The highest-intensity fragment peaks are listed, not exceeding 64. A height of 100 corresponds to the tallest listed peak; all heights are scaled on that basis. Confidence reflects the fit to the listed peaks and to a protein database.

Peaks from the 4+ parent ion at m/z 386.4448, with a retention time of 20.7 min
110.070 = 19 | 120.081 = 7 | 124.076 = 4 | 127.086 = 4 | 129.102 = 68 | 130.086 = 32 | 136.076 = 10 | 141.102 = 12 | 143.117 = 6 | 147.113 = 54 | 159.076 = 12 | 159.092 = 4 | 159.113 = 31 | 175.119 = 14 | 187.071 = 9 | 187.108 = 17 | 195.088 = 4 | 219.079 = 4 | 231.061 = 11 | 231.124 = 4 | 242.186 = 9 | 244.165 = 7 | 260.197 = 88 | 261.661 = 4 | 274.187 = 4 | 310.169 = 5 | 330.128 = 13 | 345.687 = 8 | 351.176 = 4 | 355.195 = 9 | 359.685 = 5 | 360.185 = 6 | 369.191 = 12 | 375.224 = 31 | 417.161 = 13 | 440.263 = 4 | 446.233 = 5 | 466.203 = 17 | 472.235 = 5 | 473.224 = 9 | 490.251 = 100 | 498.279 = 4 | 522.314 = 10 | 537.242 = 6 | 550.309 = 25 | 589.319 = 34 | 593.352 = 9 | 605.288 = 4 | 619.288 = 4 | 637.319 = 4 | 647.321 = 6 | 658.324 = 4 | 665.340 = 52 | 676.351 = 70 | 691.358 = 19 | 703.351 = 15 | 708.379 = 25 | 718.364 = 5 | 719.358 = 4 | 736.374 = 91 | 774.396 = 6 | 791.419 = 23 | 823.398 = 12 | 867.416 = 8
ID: AKHGGVDAMSVDDLK [very strong]
Modified residues: none; Intensity explained: 77%; Bonds covered: 9 of 14; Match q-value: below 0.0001; From protein: Ribosomal protein (SMACR_06705, A0A8S8ZX73); Organism: Sordaria macrospora; Precursor neutral mass: 1541.750 Da
Peak assignments: [(110.070, "imm H"), (129.102, "y1-H2O"), (130.086, "y1-NH3"), (147.113, "y1"), (159.076, "internal DA-CO"), (159.113, "internal SV-CO"), (187.071, "internal DA"), (187.108, "internal SV"), (195.088, "internal HG"), (219.079, "internal MS"), (231.061, "internal DD"), (242.186, "y2-H2O"), (260.197, "y2"), (330.128, "internal VDD"), (351.176, "internal HGGV"), (359.685, "b8-H2O^2+"), (375.224, "y3"), (417.161, "internal SVDD"), (472.235, "y4-H2O"), (473.224, "y4-NH3"), (490.251, "y4"), (522.314, "a6"), (550.309, "b6"), (589.319, "y5"), (647.321, "b7-H2O"), (665.340, "b7"), (676.351, "y6"), (708.379, "a8"), (718.364, "b8-H2O"), (736.374, "b8"), (867.416, "b9")]

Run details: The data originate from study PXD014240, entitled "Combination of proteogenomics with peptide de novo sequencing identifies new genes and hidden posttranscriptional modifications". Sampled organism(s): Sordaria macrospora. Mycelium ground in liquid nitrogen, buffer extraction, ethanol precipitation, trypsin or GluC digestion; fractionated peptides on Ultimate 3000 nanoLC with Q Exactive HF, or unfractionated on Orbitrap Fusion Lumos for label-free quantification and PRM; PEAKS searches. Recorded for this sample: strain: R19027 (wild type); genotype: wild type; genome: PRJNA391581; material: mycelium; time: 7 days; medium: BMM liquid medium; method: trypsin digestion, pH 8. Proteins were proteolysed with trypsin.